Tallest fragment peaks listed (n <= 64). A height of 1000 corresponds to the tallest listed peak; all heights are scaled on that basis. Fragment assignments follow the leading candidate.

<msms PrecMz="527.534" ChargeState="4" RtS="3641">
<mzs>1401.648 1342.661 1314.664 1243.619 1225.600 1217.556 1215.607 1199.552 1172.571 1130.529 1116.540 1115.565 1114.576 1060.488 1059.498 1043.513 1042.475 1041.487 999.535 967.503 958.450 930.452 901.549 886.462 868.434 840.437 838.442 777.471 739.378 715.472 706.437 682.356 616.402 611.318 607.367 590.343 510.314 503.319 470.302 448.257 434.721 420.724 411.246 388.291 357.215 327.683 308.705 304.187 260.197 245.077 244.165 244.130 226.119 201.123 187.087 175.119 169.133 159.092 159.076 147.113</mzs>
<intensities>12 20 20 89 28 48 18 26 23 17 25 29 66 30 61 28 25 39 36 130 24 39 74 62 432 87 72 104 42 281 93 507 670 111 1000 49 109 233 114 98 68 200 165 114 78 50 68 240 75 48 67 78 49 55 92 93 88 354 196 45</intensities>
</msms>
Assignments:
  175.119 y1
  411.246 y3
  510.314 y4
  607.367 y5
  304.187 y5(2+)
  706.437 y6
  777.471 y7
  159.076 b2
  1217.556 b11
  590.343 y5-NH3
  1199.552 b11-H2O
Best candidate: SAEDLLERSDTLAVPVHVR (90%)
PTMs: none; Chemical formula: C90H151N27O31; Bonds covered: 8 of 18; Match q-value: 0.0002

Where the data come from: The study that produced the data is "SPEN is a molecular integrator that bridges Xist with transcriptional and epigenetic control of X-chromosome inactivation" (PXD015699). Source organism: Mus musculus. The sample: material: nuclear extract; extract: GFP-trap immunoprecipitate. Protein digestion was performed with trypsin. These are HCD spectra acquired on Q Exactive HF-X.